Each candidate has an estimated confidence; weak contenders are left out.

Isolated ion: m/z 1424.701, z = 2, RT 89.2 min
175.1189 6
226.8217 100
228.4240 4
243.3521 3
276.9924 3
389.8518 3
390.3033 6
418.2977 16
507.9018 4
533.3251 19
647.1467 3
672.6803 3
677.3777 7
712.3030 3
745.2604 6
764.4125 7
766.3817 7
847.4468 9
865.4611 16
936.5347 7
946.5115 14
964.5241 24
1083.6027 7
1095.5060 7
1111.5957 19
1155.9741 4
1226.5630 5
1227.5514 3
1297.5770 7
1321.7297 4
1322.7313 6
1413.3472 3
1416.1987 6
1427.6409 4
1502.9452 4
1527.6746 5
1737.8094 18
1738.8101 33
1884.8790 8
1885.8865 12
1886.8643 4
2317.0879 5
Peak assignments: y1 (175.12), a1 (390.30), b1 (418.30), b2 (533.33), b4 (677.38), b5 (764.41), y6 (766.38), b6-H2O (847.45), b6 (865.46), a7 (936.53), b7-H2O (946.51), b7 (964.52), a8 (1083.60), y9 (1095.51), b8 (1111.60), y11 (1297.58), b10 (1321.73), b10 iso1 (1322.73), precursor-NH3(2+) (1416.20), y13 (1527.67), y15 (1737.81), y15 iso1 (1738.81), y16 (1884.88), y16 iso1 (1885.89)
Assignment: [TMTpro]-IDGSSTVFPITEAMAEEFQTSQR (0.99)
Modifications: a TMTpro tag on the N-terminus
Backbone bonds with an ion: 12 of 22
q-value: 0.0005
From protein: Phosphate-binding protein (pstS, Q6MMH3)
Order not shown by the fragments: G3-S4, P9-I10, T11-E12, A13-M14, A15-E17, F18-Q22

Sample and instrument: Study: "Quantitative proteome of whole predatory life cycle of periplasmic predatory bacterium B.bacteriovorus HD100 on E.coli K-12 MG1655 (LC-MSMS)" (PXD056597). Organism of origin: Bdellovibrio bacteriovorus HD100. The digest was prepared with trypsin. Measured on Orbitrap Fusion Lumos.